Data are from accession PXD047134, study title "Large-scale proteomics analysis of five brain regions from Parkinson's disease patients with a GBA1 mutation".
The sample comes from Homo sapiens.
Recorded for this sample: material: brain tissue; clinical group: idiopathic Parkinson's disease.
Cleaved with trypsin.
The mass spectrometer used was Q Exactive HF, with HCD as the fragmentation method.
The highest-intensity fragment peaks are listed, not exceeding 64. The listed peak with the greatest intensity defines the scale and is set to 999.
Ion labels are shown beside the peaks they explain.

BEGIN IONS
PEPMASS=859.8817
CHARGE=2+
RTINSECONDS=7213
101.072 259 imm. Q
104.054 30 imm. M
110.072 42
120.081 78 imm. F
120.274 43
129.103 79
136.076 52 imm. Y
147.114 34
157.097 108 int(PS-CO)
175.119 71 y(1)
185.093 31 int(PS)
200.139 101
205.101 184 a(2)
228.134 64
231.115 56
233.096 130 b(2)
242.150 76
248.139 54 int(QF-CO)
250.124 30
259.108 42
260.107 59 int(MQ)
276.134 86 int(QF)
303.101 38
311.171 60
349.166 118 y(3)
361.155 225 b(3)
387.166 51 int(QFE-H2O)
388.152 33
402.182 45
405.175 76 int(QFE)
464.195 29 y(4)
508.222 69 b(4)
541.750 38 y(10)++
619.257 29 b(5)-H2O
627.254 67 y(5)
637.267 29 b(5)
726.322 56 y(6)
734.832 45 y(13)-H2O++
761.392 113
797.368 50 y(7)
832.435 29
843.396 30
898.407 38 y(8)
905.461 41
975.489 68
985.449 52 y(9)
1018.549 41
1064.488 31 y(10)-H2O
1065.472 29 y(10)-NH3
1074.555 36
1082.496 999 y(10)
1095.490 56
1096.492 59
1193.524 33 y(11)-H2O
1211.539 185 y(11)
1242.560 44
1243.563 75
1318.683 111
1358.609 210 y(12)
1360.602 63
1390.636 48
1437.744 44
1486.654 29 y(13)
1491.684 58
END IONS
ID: TMQFEPSTAVYDACR (99%)
Modifications: none
Elemental formula: C73H111N19O25S2
Matched intensity: 69%
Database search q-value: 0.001
Protein's organism: Homo sapiens
Neutral mass: 1717.749 Da
Residues the ladder does not order: T1-M2, A13-C14